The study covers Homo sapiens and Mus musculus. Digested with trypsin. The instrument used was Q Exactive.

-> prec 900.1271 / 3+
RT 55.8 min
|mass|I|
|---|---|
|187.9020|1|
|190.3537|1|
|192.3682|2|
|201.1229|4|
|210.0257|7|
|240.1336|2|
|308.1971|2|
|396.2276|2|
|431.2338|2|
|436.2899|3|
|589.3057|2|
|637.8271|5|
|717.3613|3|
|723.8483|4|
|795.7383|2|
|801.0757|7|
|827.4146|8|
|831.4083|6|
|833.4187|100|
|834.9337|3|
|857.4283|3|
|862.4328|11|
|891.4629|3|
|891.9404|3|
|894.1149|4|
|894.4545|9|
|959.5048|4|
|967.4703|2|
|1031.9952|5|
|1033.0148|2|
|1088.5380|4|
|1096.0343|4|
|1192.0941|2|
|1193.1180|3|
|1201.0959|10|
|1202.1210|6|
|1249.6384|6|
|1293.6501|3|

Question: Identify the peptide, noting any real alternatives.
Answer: ISPPIKEEETKGDSVEKNQGTQQR
Confidence: confident, 99%
Lower-ranked matches: none in contention

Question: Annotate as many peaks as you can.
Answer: [(201.1229, "b2"), (308.1971, "int(PPI)"), (431.2338, "y3"), (436.2899, "int(PPIK)"), (589.3057, "y5"), (637.8271, "y11++"), (717.3613, "y6"), (723.8483, "y13++"), (801.0757, "y21+++"), (831.4083, "y7"), (833.4187, "y22+++"), (862.4328, "y23+++"), (894.1149, "parent-H2O+++"), (894.4545, "parent-NH3+++"), (959.5048, "y8"), (967.4703, "y17++"), (1031.9952, "y18++"), (1088.5380, "y9"), (1096.0343, "y19++"), (1192.0941, "y21-H2O++"), (1201.0959, "y21++"), (1249.6384, "y22++")]